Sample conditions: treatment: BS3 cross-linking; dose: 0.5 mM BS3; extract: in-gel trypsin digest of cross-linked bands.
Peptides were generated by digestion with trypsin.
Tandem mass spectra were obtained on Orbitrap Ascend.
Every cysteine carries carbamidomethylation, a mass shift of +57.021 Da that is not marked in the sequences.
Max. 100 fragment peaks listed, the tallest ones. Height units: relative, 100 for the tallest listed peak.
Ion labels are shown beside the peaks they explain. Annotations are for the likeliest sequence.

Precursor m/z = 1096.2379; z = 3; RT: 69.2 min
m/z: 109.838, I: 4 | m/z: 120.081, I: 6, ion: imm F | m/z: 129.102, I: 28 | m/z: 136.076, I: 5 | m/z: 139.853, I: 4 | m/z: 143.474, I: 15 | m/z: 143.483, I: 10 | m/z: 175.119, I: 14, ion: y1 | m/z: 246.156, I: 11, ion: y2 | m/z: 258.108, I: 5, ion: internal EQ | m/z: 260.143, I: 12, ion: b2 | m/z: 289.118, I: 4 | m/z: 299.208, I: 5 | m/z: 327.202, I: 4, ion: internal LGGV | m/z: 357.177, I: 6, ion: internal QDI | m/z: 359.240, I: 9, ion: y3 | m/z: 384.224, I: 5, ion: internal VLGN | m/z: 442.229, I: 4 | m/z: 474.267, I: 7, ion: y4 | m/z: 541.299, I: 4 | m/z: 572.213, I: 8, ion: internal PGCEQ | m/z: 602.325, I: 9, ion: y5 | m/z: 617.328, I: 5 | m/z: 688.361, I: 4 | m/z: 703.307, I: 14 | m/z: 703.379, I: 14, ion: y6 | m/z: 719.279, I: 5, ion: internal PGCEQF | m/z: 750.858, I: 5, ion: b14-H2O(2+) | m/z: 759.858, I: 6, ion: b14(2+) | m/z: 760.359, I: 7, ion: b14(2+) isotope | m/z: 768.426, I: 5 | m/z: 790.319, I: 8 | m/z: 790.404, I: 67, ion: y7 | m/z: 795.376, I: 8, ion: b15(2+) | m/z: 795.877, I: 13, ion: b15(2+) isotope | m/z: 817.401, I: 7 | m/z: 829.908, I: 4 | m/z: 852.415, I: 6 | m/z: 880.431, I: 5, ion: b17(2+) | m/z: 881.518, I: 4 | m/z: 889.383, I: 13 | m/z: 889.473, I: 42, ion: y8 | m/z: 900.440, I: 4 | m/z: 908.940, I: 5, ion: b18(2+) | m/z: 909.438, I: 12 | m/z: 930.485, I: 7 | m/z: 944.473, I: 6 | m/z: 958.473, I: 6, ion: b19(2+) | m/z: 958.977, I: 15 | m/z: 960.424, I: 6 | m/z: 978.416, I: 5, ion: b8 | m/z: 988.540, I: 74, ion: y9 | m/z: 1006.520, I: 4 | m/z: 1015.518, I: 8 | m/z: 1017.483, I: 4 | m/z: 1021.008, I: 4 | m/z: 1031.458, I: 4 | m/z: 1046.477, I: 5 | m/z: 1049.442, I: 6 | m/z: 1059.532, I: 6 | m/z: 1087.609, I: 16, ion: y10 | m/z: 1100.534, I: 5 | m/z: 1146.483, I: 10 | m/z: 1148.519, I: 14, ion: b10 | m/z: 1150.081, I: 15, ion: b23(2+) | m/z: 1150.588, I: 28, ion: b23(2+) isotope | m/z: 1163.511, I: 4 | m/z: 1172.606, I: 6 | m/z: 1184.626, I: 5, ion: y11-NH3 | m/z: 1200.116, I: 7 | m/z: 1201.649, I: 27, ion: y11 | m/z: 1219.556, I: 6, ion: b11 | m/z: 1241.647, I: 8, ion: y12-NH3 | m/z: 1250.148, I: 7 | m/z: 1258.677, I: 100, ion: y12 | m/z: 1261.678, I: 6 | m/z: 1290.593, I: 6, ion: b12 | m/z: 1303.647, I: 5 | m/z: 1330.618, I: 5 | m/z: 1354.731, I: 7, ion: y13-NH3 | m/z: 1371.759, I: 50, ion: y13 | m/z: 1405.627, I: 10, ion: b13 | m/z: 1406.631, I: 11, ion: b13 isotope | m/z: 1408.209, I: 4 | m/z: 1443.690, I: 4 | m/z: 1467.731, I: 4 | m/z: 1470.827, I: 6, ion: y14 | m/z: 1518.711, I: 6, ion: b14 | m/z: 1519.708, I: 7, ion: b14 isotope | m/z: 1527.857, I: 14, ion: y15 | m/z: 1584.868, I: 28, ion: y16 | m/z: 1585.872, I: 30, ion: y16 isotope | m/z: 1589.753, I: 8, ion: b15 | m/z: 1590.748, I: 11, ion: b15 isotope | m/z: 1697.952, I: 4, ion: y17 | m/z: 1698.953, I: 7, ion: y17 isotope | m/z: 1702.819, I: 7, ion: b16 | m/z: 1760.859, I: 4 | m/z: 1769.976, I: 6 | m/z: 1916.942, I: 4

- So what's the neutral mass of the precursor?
  With 1.00728 as the proton mass, (m/z − 1.00728) × 3 = 3285.692 Da.

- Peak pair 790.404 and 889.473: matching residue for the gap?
  A difference of 99.069 is observed; it matches valine (V), residue mass 99.068.

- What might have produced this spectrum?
  MKPGCEQFAVAADIALGGVLGNVVVSTQDIAR
Probability: 99%
Competing matches: n/a

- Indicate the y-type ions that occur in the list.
  y1, y2, y3, y4, y5, y6, y7, y8, y9, y10, y11, y12, y13, y14, y15, y16 and y17.

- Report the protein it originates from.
  Mitotic chromosome and X-chromosome-associated protein mix-1 (mix-1, Q09591), residues 537 to 568.